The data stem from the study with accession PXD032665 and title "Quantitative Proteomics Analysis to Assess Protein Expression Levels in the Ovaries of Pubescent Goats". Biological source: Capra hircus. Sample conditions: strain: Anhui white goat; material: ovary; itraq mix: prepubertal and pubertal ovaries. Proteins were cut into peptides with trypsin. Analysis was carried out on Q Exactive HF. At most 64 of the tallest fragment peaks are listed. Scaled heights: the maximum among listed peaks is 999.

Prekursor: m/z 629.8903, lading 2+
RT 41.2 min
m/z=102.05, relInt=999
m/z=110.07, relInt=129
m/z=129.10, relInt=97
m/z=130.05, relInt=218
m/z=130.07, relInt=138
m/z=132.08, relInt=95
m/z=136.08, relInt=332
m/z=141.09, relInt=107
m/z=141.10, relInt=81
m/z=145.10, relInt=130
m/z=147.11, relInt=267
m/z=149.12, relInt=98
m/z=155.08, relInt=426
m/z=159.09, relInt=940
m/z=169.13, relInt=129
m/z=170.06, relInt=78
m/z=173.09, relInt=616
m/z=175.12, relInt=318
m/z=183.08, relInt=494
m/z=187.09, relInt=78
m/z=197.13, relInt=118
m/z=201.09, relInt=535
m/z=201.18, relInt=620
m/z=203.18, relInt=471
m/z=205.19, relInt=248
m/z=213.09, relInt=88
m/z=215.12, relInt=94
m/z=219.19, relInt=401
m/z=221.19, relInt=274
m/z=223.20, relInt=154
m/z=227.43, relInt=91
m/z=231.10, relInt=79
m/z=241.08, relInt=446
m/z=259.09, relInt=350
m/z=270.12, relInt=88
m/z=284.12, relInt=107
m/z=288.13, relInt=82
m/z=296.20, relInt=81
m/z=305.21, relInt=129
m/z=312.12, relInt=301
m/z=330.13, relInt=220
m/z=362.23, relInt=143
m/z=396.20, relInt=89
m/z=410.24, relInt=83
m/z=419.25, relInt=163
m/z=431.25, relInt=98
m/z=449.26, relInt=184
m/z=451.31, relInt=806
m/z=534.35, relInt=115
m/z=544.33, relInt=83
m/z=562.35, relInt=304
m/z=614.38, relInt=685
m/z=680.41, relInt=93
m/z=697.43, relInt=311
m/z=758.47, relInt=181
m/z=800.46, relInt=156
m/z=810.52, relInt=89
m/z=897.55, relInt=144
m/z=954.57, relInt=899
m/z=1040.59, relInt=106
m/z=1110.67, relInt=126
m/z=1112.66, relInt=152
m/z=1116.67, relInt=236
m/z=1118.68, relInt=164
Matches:
- (+304.21)-GSLPVVNLR, 99%
Intensity explained: 12% | Observed mass: 1257.766 Da
Peaks accounted for:
m/z=102.05, relInt=999, annotation=?
m/z=110.07, relInt=129, annotation=?
m/z=129.10, relInt=97, annotation=?
m/z=130.05, relInt=218, annotation=?
m/z=130.07, relInt=138, annotation=?
m/z=132.08, relInt=95, annotation=?
m/z=136.08, relInt=332, annotation=?
m/z=141.09, relInt=107, annotation=?
m/z=141.10, relInt=81, annotation=?
m/z=145.10, relInt=130, annotation=?
m/z=147.11, relInt=267, annotation=?
m/z=149.12, relInt=98, annotation=?
m/z=155.08, relInt=426, annotation=?
m/z=159.09, relInt=940, annotation=?
m/z=169.13, relInt=129, annotation=?
m/z=170.06, relInt=78, annotation=?
m/z=173.09, relInt=616, annotation=?
m/z=175.12, relInt=318, annotation=y1
m/z=183.08, relInt=494, annotation=?
m/z=187.09, relInt=78, annotation=?
m/z=197.13, relInt=118, annotation=?
m/z=201.09, relInt=535, annotation=?
m/z=201.18, relInt=620, annotation=?
m/z=203.18, relInt=471, annotation=?
m/z=205.19, relInt=248, annotation=?
m/z=213.09, relInt=88, annotation=?
m/z=215.12, relInt=94, annotation=?
m/z=219.19, relInt=401, annotation=?
m/z=221.19, relInt=274, annotation=?
m/z=223.20, relInt=154, annotation=?
m/z=227.43, relInt=91, annotation=?
m/z=231.10, relInt=79, annotation=?
m/z=241.08, relInt=446, annotation=?
m/z=259.09, relInt=350, annotation=?
m/z=270.12, relInt=88, annotation=?
m/z=284.12, relInt=107, annotation=?
m/z=288.13, relInt=82, annotation=?
m/z=296.20, relInt=81, annotation=?
m/z=305.21, relInt=129, annotation=cleaved tag
m/z=312.12, relInt=301, annotation=?
m/z=330.13, relInt=220, annotation=?
m/z=362.23, relInt=143, annotation=b1
m/z=396.20, relInt=89, annotation=?
m/z=410.24, relInt=83, annotation=?
m/z=419.25, relInt=163, annotation=?
m/z=431.25, relInt=98, annotation=b2-H2O
m/z=449.26, relInt=184, annotation=?
m/z=451.31, relInt=806, annotation=?
m/z=534.35, relInt=115, annotation=a3
m/z=544.33, relInt=83, annotation=b3-H2O
m/z=562.35, relInt=304, annotation=b3
m/z=614.38, relInt=685, annotation=?
m/z=680.41, relInt=93, annotation=y6-NH3
m/z=697.43, relInt=311, annotation=y6
m/z=758.47, relInt=181, annotation=b5
m/z=800.46, relInt=156, annotation=?
m/z=810.52, relInt=89, annotation=y7
m/z=897.55, relInt=144, annotation=y8
m/z=954.57, relInt=899, annotation=?
m/z=1040.59, relInt=106, annotation=?
m/z=1110.67, relInt=126, annotation=?
m/z=1112.66, relInt=152, annotation=?
m/z=1116.67, relInt=236, annotation=?
m/z=1118.68, relInt=164, annotation=?